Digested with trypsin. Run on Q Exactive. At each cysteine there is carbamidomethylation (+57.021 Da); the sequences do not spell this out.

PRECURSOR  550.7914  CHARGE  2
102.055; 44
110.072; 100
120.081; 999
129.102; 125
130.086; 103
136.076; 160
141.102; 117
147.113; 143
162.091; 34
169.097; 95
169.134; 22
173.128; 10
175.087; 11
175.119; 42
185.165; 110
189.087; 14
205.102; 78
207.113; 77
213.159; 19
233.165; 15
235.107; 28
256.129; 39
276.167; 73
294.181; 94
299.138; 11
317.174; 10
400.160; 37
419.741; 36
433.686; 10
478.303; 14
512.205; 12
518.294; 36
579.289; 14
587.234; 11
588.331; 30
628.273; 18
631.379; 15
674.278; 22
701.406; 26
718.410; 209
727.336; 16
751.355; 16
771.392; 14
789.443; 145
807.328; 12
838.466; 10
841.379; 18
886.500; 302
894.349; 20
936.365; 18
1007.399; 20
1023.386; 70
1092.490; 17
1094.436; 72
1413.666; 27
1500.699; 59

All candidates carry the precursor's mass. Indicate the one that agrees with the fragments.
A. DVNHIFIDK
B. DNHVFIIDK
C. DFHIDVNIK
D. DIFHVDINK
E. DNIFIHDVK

C = DFHIDVNIK. Matches among the b and y ions: 2 for A, 1 for B, 9 for C, 3 for D and 1 for E.

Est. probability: 99%
Peak annotations: y1 = 147.11, y5 = 588.33, y6 = 701.41, y7 = 838.47, y7 2+ = 419.74, b3 = 400.16, b5 = 628.27, b6 = 727.34, b7 = 841.38, y1-H2O = 129.10, y1-NH3 = 130.09, a2 = 235.11, imm(H) = 110.07, imm(F) = 120.08